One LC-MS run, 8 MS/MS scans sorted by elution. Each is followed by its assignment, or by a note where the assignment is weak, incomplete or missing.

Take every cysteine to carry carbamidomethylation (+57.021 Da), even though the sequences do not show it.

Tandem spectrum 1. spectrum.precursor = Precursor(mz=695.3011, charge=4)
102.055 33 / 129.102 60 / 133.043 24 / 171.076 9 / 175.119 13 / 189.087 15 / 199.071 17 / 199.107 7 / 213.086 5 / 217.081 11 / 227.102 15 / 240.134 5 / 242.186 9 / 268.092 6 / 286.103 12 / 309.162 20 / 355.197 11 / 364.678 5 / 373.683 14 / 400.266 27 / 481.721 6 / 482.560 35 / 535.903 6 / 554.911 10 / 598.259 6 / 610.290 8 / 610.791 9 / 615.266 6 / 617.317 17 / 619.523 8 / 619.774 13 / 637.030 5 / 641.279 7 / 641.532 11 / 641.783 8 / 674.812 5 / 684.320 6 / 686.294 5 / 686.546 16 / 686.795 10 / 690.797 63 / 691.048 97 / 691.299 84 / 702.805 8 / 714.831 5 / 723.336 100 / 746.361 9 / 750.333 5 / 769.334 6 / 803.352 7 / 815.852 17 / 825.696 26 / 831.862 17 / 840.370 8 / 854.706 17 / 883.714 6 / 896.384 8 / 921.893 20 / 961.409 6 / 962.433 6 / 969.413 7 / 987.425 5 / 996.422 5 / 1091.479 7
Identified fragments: 175.119 = y1; 400.266 = y3; 617.317 = y5; 309.162 = y5^2; 746.361 = y6; 373.683 = y6^2; 962.433 = y8; 481.721 = y8^2; 1091.479 = y9; 610.290 = y10^2; 674.812 = y11^2; 723.336 = y12^2; 482.560 = y12^3; 803.352 = y13^2; 535.903 = y13^3; 831.862 = y14^2; 554.911 = y14^3; 896.384 = y15^2; 996.422 = y17^2; 750.333 = y19^3; 825.696 = y21^3; 619.523 = y21^4; 854.706 = y22^3; 883.714 = y23^3; 217.081 = b2; 987.425 = b9; 364.678 = y6-H2O^2; 199.071 = b2-H2O; 286.103 = b3-H2O; 641.279 = b6-NH3; 769.334 = b7-H2O; 840.370 = b8-H2O; 969.413 = b9-H2O; 102.055 = a1; 189.087 = a2; 690.797 = precursor-H2O^4; 691.048 = precursor-NH3^4; 199.107 = internal PE-CO; 227.102 = internal PE; 355.197 = internal PEK; 684.320 = internal PEKEAE; 133.043 = imm C(cam); 610.791 = y10^2 isotope; 619.774 = y21^4 isotope; 691.299 = precursor-NH3^4 isotope
Rank 1: ESSPEKEAEEGCPEKESEEGCPKR (confidence 0.99)
Calculated mass: 2777.1756 Da; Source protein: 17S U2 SnRNP complex component HTATSF1 (HTATSF1, O43719); Order taken from the database: P4-E5, K6-E7, A8-E9, S17-E18, G20-C21, P22-K23

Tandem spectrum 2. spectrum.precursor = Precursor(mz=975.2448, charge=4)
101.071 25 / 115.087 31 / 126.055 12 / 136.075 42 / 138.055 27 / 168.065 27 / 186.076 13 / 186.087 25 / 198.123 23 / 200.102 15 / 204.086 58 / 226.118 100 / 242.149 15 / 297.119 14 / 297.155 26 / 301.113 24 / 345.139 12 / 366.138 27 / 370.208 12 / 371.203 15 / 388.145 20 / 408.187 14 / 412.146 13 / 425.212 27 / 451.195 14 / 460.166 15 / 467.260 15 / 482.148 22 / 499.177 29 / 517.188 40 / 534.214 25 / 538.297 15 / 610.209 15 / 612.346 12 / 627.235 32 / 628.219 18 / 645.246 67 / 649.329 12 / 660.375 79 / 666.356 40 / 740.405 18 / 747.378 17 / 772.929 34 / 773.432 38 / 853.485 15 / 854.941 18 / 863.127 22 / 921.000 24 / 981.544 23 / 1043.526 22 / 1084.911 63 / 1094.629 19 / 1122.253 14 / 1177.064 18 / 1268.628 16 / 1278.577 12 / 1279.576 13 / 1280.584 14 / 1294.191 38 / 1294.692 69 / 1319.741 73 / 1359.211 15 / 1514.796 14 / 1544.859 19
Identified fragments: 371.203 = y3; 612.346 = y5; 740.405 = y6; 853.485 = y7; 981.544 = y8; 1094.629 = y9; 1319.741 = y11; 660.375 = y11^2; 1544.859 = y13; 772.929 = y13^2; 921.000 = y16^2; 1294.191 = y23^2; 863.127 = y23^3; 1084.911 = y29^3; 186.087 = b2; 301.113 = b3; 388.145 = b4; 517.188 = b5; 645.246 = b6; 1177.064 = b22^2; 499.177 = b5-H2O; 627.235 = b6-H2O; 628.219 = b6-NH3; 198.123 = internal QP-CO; 200.102 = internal QA; 226.118 = internal QP; 242.149 = internal QL; 297.155 = internal PQA; 345.139 = internal SEQ; 370.208 = internal QLQ; 425.212 = internal QPQA; 460.166 = internal QDSE; 467.260 = internal QLQP; 538.297 = internal PQAQL; 666.356 = internal PQAQLQ; 101.071 = imm Q; 773.432 = y13^2 isotope; 1294.692 = y23^2 isotope
Rank 1: GQDSEQPQAQLQPEAQLHAPAQPQPQLQLQLQSHK at M+1 (confidence 0.55) / GQDSEQPQAQ(deam)LQPEAQLHAPAQPQPQLQLQLQSHK (confidence 0.15) / GQDSEQPQAQLQ(deam)PEAQLHAPAQPQPQLQLQLQSHK (confidence 0.10) / other (confidence 0.20)

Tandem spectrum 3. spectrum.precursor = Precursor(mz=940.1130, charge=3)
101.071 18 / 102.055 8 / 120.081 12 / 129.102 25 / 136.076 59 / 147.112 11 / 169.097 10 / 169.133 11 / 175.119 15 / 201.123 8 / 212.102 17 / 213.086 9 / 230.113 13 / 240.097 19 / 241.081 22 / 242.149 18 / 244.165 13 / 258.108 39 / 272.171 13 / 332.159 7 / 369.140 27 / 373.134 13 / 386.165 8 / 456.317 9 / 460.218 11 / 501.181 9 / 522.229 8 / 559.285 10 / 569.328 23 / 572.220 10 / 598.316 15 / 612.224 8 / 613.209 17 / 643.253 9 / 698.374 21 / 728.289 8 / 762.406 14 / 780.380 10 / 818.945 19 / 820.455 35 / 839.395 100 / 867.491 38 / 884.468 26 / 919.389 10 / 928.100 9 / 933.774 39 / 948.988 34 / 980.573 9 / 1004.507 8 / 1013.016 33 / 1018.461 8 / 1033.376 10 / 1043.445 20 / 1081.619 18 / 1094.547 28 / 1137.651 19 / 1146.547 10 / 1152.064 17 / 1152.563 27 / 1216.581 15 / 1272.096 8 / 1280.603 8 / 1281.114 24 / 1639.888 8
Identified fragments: 175.119 = y1; 598.316 = y11^2; 698.374 = y13^2; 762.406 = y14^2; 818.945 = y15^2; 884.468 = y16^2; 948.988 = y17^2; 1013.016 = y18^2; 1094.547 = y19^2; 1152.064 = y20^2; 1216.581 = y21^2; 1280.603 = y22^2; 258.108 = b2; 386.165 = b3; 1004.507 = y18-NH3^2; 1272.096 = y22-NH3^2; 240.097 = b2-H2O; 241.081 = b2-NH3; 369.140 = b3-NH3; 612.224 = b5-H2O; 613.209 = b5-NH3; 1033.376 = b8-NH3; 101.071 = a1; 230.113 = a2; 933.774 = precursor-H2O^3; 169.097 = internal PA; 201.123 = internal SL; 242.149 = internal LQ; 373.134 = internal QED; 460.218 = internal MLQS; 102.055 = imm E; 136.076 = imm Y; 1152.563 = y20^2 isotope; 1281.114 = y22^2 isotope
Rank 1: QEQEDYQEMLQSLAQRPAPANTNR at M+1 (confidence 0.90)
Calculated mass: 2816.3148 Da; Source protein: Regulator of nonsense transcripts 2 (UPF2, Q9HAU5); Order taken from the database: Q1-E2, S12-L13, A14-N23

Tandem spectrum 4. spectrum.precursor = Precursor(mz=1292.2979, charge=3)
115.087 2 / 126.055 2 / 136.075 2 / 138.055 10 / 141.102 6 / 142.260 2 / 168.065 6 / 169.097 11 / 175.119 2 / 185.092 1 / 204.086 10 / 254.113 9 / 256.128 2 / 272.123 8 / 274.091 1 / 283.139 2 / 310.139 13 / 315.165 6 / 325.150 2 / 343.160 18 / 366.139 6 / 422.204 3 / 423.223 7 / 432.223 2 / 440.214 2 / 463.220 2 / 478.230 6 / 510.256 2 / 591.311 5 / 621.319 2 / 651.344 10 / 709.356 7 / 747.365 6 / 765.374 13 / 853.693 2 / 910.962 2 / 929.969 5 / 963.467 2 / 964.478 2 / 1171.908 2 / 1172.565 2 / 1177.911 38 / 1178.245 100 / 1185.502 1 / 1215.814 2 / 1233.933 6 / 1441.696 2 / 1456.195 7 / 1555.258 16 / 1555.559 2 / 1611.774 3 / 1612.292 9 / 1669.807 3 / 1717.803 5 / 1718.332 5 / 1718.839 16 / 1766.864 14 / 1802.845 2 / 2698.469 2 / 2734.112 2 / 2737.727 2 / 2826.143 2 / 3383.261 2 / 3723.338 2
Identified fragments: 175.119 = y1; 651.344 = y5; 709.356 = y12^2; 1456.195 = y27^2; 1555.258 = y29^2; 1611.774 = y30^2; 1233.933 = y35^3; 272.123 = b3; 343.160 = b4; 440.214 = b5; 765.374 = b8; 963.467 = b10; 1612.292 = b32^2; 254.113 = b3-H2O; 325.150 = b4-H2O; 422.204 = b5-H2O; 747.365 = b8-H2O; 315.165 = a4; 256.128 = internal SPA; 310.139 = internal PPD; 423.223 = internal PPDL; 478.230 = internal PAPPD; 591.311 = internal PAPPDL; 621.319 = internal PPDLPT; 964.478 = b10 isotope
Rank 1: SSPAPPDLPTPGSAAGVQQEEPETIPERTPADLEFSR at M+1 (confidence 0.60) / SSPAPPDLPTPGSAAGVQQ(deam)EEPETIPERTPADLEFSR (confidence 0.15) / SSPAPPDLPTPGSAAGVQ(deam)QEEPETIPERTPADLEFSR (confidence 0.15)
Source protein: Zinc finger and SCAN domain-containing protein 18 (ZSCAN18, Q8TBC5)

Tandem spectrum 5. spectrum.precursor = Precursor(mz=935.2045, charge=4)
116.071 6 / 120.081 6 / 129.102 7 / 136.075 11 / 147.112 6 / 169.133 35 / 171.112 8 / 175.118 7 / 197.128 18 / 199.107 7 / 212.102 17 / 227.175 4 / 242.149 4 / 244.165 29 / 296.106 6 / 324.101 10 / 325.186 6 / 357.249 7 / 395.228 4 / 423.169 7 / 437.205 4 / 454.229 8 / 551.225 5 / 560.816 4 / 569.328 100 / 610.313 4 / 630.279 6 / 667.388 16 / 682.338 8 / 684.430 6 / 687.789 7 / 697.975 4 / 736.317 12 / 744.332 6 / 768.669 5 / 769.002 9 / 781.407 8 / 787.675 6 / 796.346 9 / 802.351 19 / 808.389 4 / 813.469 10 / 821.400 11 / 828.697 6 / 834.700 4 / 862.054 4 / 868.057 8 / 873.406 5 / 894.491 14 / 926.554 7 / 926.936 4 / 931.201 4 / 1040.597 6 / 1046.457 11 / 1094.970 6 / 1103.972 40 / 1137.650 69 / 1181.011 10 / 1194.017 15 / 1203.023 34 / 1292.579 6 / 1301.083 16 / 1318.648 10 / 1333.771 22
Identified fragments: 147.112 = y1; 244.165 = y2; 357.249 = y3; 684.430 = y6; 813.469 = y7; 926.554 = y8; 1040.597 = y9; 1137.650 = y10; 569.328 = y10^2; 1333.771 = y12; 667.388 = y12^2; 873.406 = b7; 437.205 = b7^2; 630.279 = b10^2; 687.789 = b11^2; 744.332 = b12^2; 1046.457 = b17^2; 697.975 = b17^3; 1103.972 = b18^2; 736.317 = b18^3; 768.669 = b19^3; 1203.023 = b20^2; 802.351 = b20^3; 834.700 = b21^3; 1301.083 = b22^2; 129.102 = y1-H2O; 560.816 = y10-NH3^2; 1094.970 = b18-H2O^2; 1194.017 = b20-H2O^2; 1292.579 = b22-NH3^2; 169.133 = internal PV-CO; 171.112 = internal PT-CO; 197.128 = internal PV; 199.107 = internal PT; 212.102 = internal PN; 325.186 = internal PNI; 395.228 = internal PTPV; 454.229 = internal PNIE; 682.338 = internal PNIEEV; 769.002 = b19^3 isotope
Rank 1: RSQKEEDEQEDLTKDMEDPTPVPNIEEVVLPK (confidence 0.99)
Calculated mass: 3736.7989 Da; Source protein: SWI/SNF complex subunit SMARCC1 (SMARCC1, Q92922); Order taken from the database: R1-D7, E8-E10, T13-E17, E27-V29

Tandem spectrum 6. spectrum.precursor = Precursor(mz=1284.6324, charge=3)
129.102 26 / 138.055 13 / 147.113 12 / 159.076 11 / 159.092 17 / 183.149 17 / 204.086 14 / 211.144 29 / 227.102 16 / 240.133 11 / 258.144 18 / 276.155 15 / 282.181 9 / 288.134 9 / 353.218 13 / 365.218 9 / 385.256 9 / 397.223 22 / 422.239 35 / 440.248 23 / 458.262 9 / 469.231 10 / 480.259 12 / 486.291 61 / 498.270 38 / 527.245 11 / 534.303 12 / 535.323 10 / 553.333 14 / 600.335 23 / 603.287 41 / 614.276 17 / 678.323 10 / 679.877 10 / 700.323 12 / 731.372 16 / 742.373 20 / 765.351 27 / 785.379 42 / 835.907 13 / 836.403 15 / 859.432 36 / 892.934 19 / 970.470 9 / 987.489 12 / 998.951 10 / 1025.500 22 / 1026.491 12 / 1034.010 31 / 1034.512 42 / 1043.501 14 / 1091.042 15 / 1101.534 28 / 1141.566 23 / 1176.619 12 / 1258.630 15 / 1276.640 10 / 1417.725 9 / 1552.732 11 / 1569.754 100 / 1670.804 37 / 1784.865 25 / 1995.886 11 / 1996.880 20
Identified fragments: 147.113 = y1; 276.155 = y2; 486.291 = y4; 600.335 = y5; 731.372 = y6; 859.432 = y8; 987.489 = y9; 1101.534 = y10; 1569.754 = y14; 785.379 = y14^2; 1670.804 = y15; 835.907 = y15^2; 1034.010 = y18^2; 159.076 = b2; 700.323 = b7; 1043.501 = b10; 1258.630 = b12; 1784.865 = b17; 892.934 = b17^2; 1091.042 = b20^2; 1141.566 = b21^2; 129.102 = y1-H2O; 258.144 = y2-H2O; 970.470 = y9-NH3; 1552.732 = y14-NH3; 183.149 = internal PL-CO; 211.144 = internal PL; 227.102 = internal PE; 282.181 = internal APL; 288.134 = internal WT; 397.223 = internal PLW; 469.231 = internal PEEI; 498.270 = internal PLWT; 527.245 = internal PETQA; 159.092 = imm W; 836.403 = y15^2 isotope; 1034.512 = y18^2 isotope
Rank 1: SAGQENLETLKSPETQAPLWTPEEINQGAMNPLEK at M+1 (confidence 0.90)
Calculated mass: 3849.8731 Da; Source protein: Nestin (NES, P48681); Order taken from the database: S1-A2, G3-L7, E8-L10, K11-S12, P13-A17, P18-W20, P22-I25, G28-A29, P32-L33

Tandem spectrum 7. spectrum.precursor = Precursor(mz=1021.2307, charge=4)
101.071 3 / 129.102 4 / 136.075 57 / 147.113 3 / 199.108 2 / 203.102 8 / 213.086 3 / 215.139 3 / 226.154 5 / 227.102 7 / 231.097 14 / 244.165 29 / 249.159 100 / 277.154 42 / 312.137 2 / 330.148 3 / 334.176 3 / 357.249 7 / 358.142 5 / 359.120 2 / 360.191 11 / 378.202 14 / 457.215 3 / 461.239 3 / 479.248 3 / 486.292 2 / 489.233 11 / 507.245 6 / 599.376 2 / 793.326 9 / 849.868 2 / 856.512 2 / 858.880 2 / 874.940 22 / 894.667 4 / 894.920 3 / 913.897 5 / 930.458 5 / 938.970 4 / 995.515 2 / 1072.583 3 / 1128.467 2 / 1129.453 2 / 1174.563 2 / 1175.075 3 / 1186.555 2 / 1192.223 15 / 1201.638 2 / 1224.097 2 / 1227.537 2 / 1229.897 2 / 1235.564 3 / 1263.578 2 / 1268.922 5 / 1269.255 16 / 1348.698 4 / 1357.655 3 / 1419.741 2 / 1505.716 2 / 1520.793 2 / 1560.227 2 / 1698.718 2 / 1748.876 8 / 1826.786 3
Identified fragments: 147.113 = y1; 244.165 = y2; 357.249 = y3; 486.292 = y4; 599.376 = y5; 856.512 = y7; 1072.583 = y9; 1201.638 = y10; 1348.698 = y11; 1419.741 = y12; 1520.793 = y13; 1748.876 = y15; 874.940 = y15^2; 938.970 = y16^2; 995.515 = y17^2; 1174.563 = y20^2; 1224.097 = y21^2; 1192.223 = y30^3; 1268.922 = y32^3; 277.154 = b2; 378.202 = b3; 507.245 = b4; 129.102 = y1-H2O; 226.154 = y2-H2O; 930.458 = y16-NH3^2; 360.191 = b3-H2O; 489.233 = b4-H2O; 249.159 = a2; 479.248 = a4; 199.108 = internal EP-CO; 203.102 = internal TE-CO; 213.086 = internal TE-H2O; 215.139 = internal IT; 227.102 = internal EP; 231.097 = internal TE; 312.137 = internal PMT-H2O; 330.148 = internal PMT; 358.142 = internal PEM; 359.120 = internal NED; 457.215 = internal PEMV; 101.071 = imm Q; 136.075 = imm Y; 1175.075 = y20^2 isotope; 1269.255 = y32^3 isotope
Rank 1: YITEPEMVFEEHEVNEDIQPMTAFESEKEIELPK at M+1 (confidence 0.90)
Calculated mass: 4079.8908 Da; Source protein: G-rich sequence factor 1 (GRSF1, Q12849); Order taken from the database: Y1-I2, P5-E13, N15-D17, P20-M21, S26-E27, K28-E29

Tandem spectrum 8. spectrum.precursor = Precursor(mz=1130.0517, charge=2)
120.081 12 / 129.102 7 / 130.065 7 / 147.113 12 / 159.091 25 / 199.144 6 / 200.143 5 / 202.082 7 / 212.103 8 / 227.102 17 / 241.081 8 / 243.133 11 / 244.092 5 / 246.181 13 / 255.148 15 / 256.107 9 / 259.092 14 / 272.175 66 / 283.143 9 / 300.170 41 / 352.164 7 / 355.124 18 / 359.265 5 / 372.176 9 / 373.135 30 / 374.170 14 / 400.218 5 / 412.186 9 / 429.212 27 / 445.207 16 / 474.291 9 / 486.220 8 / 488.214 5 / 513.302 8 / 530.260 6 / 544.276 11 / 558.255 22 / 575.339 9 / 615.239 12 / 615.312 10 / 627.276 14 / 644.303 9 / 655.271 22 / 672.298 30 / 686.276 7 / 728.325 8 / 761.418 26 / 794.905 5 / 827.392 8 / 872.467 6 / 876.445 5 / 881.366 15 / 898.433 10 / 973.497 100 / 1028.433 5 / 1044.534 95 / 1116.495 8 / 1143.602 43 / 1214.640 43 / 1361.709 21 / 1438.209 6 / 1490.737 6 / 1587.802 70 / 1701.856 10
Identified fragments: 147.113 = y1; 246.181 = y2; 359.265 = y3; 474.291 = y4; 575.339 = y5; 761.418 = y6; 876.445 = y7; 973.497 = y8; 1044.534 = y9; 1143.602 = y10; 1214.640 = y11; 1361.709 = y12; 1490.737 = y13; 1587.802 = y14; 1701.856 = y15; 300.170 = b2; 429.212 = b3; 558.255 = b4; 672.298 = b5; 1116.495 = b9; 129.102 = y1-H2O; 655.271 = b5-NH3; 881.366 = b7-NH3; 1028.433 = b8-NH3; 272.175 = a2; 530.260 = a4; 644.303 = a5; 212.103 = internal NP; 227.102 = internal PE; 241.081 = internal EE-H2O; 243.133 = internal LE; 244.092 = internal EN; 259.092 = internal EE; 355.124 = internal EEN-H2O; 372.176 = internal LEE; 373.135 = internal EEN; 374.170 = internal PEF; 445.207 = internal PEFA; 486.220 = internal LEEN; 488.214 = internal NPEF; 544.276 = internal PEFAV; 615.239 = internal PDWTD; 615.312 = internal PEFAVA; 728.325 = internal PDWTDI; 120.081 = imm F; 159.091 = imm W
Rank 1: WLEENPEFAVAPDWTDIVK (confidence 0.99)
Calculated mass: 2258.0895 Da; Source protein: Chromodomain-helicase-DNA-binding protein 7 (CHD7, Q9P2D1); Order taken from the database: W1-L2

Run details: The specimen is from Homo sapiens. The sample was digested using trypsin. The fragmentation method was HCD.